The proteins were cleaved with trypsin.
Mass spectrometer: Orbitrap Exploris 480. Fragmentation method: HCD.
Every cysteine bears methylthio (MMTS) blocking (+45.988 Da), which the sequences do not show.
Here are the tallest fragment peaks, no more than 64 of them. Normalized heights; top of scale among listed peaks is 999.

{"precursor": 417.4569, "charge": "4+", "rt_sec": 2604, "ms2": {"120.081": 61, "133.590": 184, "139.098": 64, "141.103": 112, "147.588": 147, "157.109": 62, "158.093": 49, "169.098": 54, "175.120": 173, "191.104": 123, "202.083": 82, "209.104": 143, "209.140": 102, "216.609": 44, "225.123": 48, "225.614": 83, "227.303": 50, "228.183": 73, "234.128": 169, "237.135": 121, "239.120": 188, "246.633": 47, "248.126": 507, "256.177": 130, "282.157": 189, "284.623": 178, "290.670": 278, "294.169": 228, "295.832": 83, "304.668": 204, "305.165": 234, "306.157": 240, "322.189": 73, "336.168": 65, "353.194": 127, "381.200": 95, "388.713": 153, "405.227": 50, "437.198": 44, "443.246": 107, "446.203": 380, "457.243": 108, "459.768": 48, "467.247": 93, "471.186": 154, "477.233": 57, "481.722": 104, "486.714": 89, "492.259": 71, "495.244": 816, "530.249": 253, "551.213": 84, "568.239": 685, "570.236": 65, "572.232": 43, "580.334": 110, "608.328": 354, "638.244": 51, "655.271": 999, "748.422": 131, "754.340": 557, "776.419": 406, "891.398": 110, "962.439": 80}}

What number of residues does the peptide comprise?
It has 14 residues.

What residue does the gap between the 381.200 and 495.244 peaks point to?
Subtraction gives 114.044, which matches the residue mass of asparagine (N) (114.043).

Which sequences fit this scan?
RHSNIPAHVSPCFR (firm)

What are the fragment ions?
m/z 120.08: immonium F
m/z 141.10: internal-PA-CO
m/z 147.59: b2^2
m/z 157.11: y1-H2O
m/z 158.09: y1-NH3
m/z 169.10: internal-PA
m/z 175.12: y1
m/z 191.10: b3^2
m/z 202.08: internal-SN
m/z 209.10: internal-AH
m/z 209.14: internal-HV-CO
m/z 237.14: internal-HV
m/z 239.12: b4-H2O^2
m/z 248.13: b4^2
m/z 284.62: y4^2
m/z 294.17: b2
m/z 304.67: b5^2
m/z 305.17: b8^3
m/z 306.16: internal-PAH
m/z 322.19: y2
m/z 353.19: b6^2
m/z 381.20: b3
m/z 388.71: b7^2
m/z 405.23: internal-PAHV
m/z 437.20: y7-H2O^2
m/z 446.20: y7^2
m/z 457.24: b8^2
m/z 467.25: a4
m/z 471.19: y3
m/z 477.23: b4-H2O
m/z 481.72: y8^2
m/z 492.26: internal-PAHVS
m/z 495.24: b4
m/z 530.25: y9^2
m/z 551.21: y4-NH3
m/z 568.24: y4
m/z 580.33: a5
m/z 608.33: b5
m/z 638.24: y5-NH3
m/z 655.27: y5
m/z 748.42: a7
m/z 754.34: y6
m/z 776.42: b7
m/z 891.40: y7
m/z 962.44: y8